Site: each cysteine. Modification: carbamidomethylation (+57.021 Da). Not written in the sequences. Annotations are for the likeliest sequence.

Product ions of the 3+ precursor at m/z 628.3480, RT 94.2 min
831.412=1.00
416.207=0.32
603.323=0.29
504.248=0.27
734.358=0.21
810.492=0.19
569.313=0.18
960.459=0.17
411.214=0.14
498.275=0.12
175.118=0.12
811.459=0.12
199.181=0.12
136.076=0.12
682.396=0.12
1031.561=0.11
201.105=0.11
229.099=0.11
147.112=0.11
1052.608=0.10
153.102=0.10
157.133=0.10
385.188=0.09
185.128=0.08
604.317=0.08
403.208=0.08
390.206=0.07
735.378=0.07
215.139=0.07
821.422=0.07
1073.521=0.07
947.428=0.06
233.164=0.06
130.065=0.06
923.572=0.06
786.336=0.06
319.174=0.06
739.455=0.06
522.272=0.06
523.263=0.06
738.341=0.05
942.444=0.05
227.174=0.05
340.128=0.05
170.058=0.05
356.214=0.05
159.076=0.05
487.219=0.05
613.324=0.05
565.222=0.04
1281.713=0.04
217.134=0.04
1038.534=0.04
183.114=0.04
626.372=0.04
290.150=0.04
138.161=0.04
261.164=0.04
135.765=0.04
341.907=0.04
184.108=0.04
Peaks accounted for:
- y1 +R, 175.118
- y3 +GS, 319.174
- y4 +A, 390.206
- y5 +N, 504.248
- y6 +V, 603.323
- y7 +M, 734.358
- y8 +P, 831.412
- y8^2+, 416.207
- y9 +E, 960.459
- y10 +I, 1073.521
- y16^2+, 821.422
- b6, 626.372
- b7 +L, 739.455
- b8 +A, 810.492
- b9 +I, 923.572
- b10 +E, 1052.608
- b16^2+, 811.459
- y5-NH3, 487.219
- y9-H2O, 942.444
- y14-H2O^2+, 735.378
- int. LA-CO, 157.133
- int. LA, 185.128
- int. PM-CO, 201.105
- int. PM, 229.099
- int. PGMV, 385.188
- int. PGMVL, 498.275
- int. PGMVLA, 569.313
Proposed sequence: LKPGMVLAIEPMVNAGSR, 0.99
Molecular formula: C82H143N23O23S2; Precursor error: +2.8 ppm; Intensity explained: 66%; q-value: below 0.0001; From protein: Methionine aminopeptidase (map, A0ABM5M3L0); Species: Bacillus atrophaeus; Neutral mass: 1882.022 Da

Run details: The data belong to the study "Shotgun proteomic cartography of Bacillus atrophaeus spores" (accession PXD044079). The origin of the sample is Bacillus atrophaeus ATCC 9372. Sample details: strain: ATCC 9372; material: spores; extract: SDS-PAGE single band, trypsin digest. Digested with trypsin. Measured on Q Exactive HF.